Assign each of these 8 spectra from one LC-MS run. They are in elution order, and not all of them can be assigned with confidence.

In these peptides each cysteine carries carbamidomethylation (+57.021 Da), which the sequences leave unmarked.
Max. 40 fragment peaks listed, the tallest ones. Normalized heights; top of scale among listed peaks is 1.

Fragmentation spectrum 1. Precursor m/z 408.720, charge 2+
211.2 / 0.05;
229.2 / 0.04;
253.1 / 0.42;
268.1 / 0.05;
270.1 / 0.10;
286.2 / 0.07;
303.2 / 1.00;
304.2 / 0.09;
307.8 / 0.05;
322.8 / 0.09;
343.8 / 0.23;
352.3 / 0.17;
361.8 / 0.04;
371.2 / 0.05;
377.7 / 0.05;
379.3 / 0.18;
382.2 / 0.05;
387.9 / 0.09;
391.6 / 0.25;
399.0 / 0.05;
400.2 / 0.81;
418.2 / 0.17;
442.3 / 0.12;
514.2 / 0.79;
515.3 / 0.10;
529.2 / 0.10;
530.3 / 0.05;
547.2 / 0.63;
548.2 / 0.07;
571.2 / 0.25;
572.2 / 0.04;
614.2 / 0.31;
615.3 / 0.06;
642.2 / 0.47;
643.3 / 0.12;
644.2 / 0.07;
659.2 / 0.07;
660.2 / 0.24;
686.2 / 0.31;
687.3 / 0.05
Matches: {"LREDGAR": 0.99}
Molecular formula: C32H57N13O12 | Order not shown by the fragments: none
Peak assignments: {"303.2": "y3+", "418.2": "y4+", "547.2": "y5+", "352.3": "y6++", "270.1": "b2+", "399.0": "b3+", "514.2": "b4+", "571.2": "b5+", "642.2": "b6+", "529.2": "y5-H2O+", "253.1": "b2-NH3+", "382.2": "b3-NH3+", "371.2": "a3+", "515.3": "b4+ 13C", "530.3": "y5-H2O+ 13C", "548.2": "y5+ 13C", "572.2": "b5+ 13C", "643.3": "b6+ 13C"}

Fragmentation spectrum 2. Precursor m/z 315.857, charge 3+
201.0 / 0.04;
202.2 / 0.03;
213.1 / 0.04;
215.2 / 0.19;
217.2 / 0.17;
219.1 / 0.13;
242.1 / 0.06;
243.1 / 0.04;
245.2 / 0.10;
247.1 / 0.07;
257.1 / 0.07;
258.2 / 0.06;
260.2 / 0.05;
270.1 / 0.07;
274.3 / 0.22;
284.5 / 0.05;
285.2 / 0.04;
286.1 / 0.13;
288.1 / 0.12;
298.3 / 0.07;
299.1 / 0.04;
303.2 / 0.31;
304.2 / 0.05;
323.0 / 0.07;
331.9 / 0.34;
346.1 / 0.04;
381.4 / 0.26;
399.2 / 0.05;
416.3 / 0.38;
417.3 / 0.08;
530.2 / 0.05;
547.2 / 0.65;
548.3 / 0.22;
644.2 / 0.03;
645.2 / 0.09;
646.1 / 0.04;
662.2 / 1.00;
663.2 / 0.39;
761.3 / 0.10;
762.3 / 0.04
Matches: {"AIVDMIKR": 0.98}
Molecular formula: C41H76N12O11S | Order not shown by the fragments: A1-I2, K7-R8
Peak assignments: {"303.2": "y2+", "416.3": "y3+", "547.2": "y4+", "274.3": "y4++", "662.2": "y5+", "331.9": "y5++", "761.3": "y6+", "381.4": "y6++", "530.2": "b5+", "286.1": "y2-NH3+", "417.3": "y3+ 13C", "548.3": "y4+ 13C", "663.2": "y5+ 13C", "762.3": "y6+ 13C"}

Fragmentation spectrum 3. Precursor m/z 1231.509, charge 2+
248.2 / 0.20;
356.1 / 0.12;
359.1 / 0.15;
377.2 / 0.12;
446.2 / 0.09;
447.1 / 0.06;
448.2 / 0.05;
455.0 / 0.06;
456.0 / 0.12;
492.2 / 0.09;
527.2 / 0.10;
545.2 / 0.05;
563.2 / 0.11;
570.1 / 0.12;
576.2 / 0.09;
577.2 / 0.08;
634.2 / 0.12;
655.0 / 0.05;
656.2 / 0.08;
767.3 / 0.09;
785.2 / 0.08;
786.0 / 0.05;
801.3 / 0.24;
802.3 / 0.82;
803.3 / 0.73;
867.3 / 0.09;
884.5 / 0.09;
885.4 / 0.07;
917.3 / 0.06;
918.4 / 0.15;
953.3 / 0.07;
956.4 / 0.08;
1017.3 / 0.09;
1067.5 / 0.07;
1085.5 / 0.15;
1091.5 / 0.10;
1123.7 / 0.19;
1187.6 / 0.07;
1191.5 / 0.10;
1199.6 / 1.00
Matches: {"TDSSTAM[+15.9949]QDMREEAMQAADETK": 0.70, "TDSSTAMQDM[+15.9949]REEAMQAADETK": 0.15, "anything else": 0.15}
Too few site-determining ions to place the modification firmly.
Peak assignments under the best match: {"248.2": "y2+", "377.2": "y3+", "634.2": "y6+", "1123.7": "y20++", "953.3": "b9+", "785.2": "b14++", "359.1": "y3-H2O+", "492.2": "b5+ or y4+", "563.2": "b6+ or y5+"}

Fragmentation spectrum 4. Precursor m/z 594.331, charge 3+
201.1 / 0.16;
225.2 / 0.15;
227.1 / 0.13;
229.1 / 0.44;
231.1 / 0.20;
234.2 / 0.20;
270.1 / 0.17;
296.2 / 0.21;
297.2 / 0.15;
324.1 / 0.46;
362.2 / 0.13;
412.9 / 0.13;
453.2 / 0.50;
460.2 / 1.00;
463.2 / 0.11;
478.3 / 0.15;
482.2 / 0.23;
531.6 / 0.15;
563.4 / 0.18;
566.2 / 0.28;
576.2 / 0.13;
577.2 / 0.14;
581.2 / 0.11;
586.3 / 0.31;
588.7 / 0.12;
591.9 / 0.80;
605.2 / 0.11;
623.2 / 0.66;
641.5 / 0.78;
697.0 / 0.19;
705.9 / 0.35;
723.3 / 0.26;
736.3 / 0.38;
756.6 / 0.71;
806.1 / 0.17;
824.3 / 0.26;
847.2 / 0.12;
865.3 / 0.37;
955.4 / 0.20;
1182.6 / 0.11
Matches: {"GLVTEVGGLMTHGAVIAR": 0.99}
Molecular formula: C77H133N23O23S | Order not shown by the fragments: G1-L2, G8-L9, G13-R18
Peak assignments: {"586.3": "y6+", "723.3": "y7+", "362.2": "y7++", "824.3": "y8+", "955.4": "y9+", "478.3": "y9++", "563.4": "y11++", "1182.6": "y12+", "591.9": "y12++", "641.5": "y13++", "705.9": "y14++", "756.6": "y15++", "806.1": "y16++", "270.1": "b3+", "229.1": "y2-NH3+", "697.0": "y14-H2O++", "482.2": "b5-H2O+", "581.2": "b6-H2O+"}

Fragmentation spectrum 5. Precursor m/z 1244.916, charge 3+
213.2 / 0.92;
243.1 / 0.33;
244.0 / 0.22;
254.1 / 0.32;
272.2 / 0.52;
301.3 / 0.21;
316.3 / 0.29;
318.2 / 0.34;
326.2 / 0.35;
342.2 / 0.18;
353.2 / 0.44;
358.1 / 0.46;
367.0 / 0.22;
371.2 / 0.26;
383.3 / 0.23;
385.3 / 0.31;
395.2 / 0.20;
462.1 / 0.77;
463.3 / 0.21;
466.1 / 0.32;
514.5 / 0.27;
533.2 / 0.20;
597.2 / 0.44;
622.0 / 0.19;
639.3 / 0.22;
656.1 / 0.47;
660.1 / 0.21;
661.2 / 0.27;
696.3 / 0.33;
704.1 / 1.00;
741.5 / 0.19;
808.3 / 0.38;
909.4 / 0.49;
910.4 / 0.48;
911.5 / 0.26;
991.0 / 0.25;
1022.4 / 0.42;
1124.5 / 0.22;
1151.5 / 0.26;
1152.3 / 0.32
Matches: {"SVNQDEPTM[+15.9949]YHLFYGDEVANPGTELTFFEIPR": 0.90}
Molecular formula: C168H242N40O55S | Order not shown by the fragments: S1-N3, Q4-H11, L12-N20, P21-T23, P31-R32
Peak assignments: {"272.2": "y2+", "385.3": "y3+", "514.5": "y4+", "661.2": "y5+", "808.3": "y6+", "909.4": "y7+", "1022.4": "y8+", "1151.5": "y9+", "704.1": "y12++", "301.3": "b3+", "660.1": "b11++", "254.1": "y2-H2O+"}

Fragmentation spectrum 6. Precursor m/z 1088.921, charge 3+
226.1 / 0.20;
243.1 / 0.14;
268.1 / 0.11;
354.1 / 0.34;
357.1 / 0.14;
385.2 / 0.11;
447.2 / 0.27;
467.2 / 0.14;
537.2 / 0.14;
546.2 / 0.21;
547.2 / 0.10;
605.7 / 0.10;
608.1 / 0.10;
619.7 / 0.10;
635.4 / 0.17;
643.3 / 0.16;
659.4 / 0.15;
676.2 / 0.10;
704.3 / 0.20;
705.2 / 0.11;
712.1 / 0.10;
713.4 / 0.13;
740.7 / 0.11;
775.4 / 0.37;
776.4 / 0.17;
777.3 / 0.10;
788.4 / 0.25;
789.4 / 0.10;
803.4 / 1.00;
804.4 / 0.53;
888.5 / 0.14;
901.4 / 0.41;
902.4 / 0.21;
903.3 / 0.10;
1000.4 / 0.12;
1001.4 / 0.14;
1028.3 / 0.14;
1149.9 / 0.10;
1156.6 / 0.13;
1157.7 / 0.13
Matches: {"RLTIGYVPQQISSFNAGFPSTVLELVQSGR": 0.90}
Molecular formula: C147H234N40O44 | Order not shown by the fragments: R1-I4, G5-Y6, P8-Q10, S12-A16, G17-F18, P19-T21, Q27-R30
Peak assignments: {"447.2": "y4+", "546.2": "y5+", "659.4": "y6+", "788.4": "y7+", "901.4": "y8+", "1000.4": "y9+", "643.3": "y12++", "243.1": "b4++", "704.3": "b6+", "803.4": "b7+", "1156.6": "b10+", "635.4": "b11++", "888.5": "b16++", "354.1": "b3-NH3+", "467.2": "b4-NH3+", "547.2": "y5+ 13C", "705.2": "b6+ 13C", "789.4": "y7+ 13C", "804.4": "b7+ 13C", "902.4": "y8+ 13C"}

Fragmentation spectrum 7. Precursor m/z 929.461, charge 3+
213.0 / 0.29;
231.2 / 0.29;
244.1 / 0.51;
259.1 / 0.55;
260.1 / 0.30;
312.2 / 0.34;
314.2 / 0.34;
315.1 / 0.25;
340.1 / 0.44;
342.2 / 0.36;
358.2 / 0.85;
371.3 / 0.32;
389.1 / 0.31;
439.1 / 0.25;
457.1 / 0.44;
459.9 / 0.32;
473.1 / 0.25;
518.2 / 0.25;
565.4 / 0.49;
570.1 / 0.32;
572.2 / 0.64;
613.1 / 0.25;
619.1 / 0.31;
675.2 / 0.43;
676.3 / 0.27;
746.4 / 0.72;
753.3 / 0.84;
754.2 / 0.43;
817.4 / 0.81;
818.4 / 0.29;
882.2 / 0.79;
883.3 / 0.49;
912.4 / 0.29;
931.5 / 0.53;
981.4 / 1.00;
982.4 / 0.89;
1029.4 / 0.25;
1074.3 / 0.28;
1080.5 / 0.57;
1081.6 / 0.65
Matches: {"EEVVDPEDIDM[+15.9949]LQDLVLAATNEALK": 0.90}
Molecular formula: C119H196N28O46S | Order not shown by the fragments: P6-L15, V16-L17, T20-A23, L24-K25
Peak assignments: {"260.1": "y2+", "675.2": "y6+", "746.4": "y7+", "817.4": "y8+", "1029.4": "y10+", "259.1": "b2+", "358.2": "b3+", "457.1": "b4+", "572.2": "b5+", "912.4": "y9-H2O+", "340.1": "b3-H2O+", "439.1": "b4-H2O+", "818.4": "y8+ 13C"}

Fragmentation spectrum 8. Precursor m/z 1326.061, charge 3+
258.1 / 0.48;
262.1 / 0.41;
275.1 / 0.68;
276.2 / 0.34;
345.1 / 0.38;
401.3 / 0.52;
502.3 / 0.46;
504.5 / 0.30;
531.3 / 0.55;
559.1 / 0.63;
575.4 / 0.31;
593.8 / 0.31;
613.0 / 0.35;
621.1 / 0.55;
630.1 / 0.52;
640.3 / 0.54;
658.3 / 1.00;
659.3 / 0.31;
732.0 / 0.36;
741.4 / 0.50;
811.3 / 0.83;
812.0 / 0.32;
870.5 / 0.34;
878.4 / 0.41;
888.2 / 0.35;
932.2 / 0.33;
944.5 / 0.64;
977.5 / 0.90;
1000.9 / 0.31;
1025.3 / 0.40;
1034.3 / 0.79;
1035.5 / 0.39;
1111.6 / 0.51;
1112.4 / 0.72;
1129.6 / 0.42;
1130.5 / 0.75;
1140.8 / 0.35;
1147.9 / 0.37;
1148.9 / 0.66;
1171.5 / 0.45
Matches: {"VGEDTGVTFAGIPLGHEFTSLVLALLQVSGRPPKVDQK": 0.90}
Molecular formula: C180H291N47O54 | Order not shown by the fragments: V1-T5, T8-A10, I12-E17, F18-L23, A24-V28, S29-R31, P32-D36, Q37-K38
Peak assignments: {"275.1": "y2+", "811.3": "y7+", "1111.6": "y10+", "1148.9": "y21++", "502.3": "b5+", "559.1": "b6+", "658.3": "b7+", "977.5": "b10+", "1034.3": "b11+", "1171.5": "b23++", "258.1": "a3+", "659.3": "b7+ 13C"}

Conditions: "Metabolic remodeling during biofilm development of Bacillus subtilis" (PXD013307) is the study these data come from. Species: Bacillus subtilis subsp. subtilis NCIB 3610 = ATCC 6051 = DSM 10. The sample: strain: NCIB 3610; material: pellicle biofilm cells; time: 32 h. Proteolytic enzyme: trypsin. The spectra were recorded with HCD fragmentation. The fragment scans are low resolution (about ±0.5 m/z).